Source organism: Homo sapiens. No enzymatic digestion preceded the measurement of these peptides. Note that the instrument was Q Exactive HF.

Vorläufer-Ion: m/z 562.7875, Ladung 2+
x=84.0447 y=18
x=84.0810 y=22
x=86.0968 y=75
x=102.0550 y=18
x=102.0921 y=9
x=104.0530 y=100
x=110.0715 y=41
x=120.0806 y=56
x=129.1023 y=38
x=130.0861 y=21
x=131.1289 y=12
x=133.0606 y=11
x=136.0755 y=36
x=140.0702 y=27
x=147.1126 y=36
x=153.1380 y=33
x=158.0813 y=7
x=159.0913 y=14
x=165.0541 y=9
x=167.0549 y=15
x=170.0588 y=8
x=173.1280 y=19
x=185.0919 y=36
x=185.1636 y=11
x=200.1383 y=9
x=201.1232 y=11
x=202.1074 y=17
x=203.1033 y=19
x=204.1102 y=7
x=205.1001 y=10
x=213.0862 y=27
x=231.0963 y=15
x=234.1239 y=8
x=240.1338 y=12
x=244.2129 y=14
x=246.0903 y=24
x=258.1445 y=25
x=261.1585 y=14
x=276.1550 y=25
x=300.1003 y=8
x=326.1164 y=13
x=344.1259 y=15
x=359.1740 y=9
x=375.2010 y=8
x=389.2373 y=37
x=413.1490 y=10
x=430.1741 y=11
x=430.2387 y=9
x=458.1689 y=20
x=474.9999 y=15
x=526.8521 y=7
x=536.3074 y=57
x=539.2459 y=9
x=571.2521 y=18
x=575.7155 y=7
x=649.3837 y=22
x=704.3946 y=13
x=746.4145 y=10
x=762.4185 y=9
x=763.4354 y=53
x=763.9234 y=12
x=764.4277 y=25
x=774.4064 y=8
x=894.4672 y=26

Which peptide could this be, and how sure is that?
1. ETMNIFLEK, 0.99

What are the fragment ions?
- immonium E-H2O, 84.04
- immonium K-NH3, 84.08
- immonium L/I, 86.10
- a1, 102.06
- immonium M, 104.05
- immonium F, 120.08
- y1-H2O, 129.10
- y1-NH3, 130.09
- y1, 147.11
- a2, 203.10
- b2-H2O, 213.09
- b2, 231.10
- int(MN), 246.09
- y2-H2O, 258.14
- int(IF), 261.16
- y2, 276.16
- b3-H2O, 344.13
- int(MNI), 359.17
- int(NIF), 375.20
- y3, 389.24
- b4-H2O, 458.17
- y4, 536.31
- b5-H2O, 571.25
- y5, 649.38
- y6-NH3, 746.41
- y6, 763.44
- y7, 894.47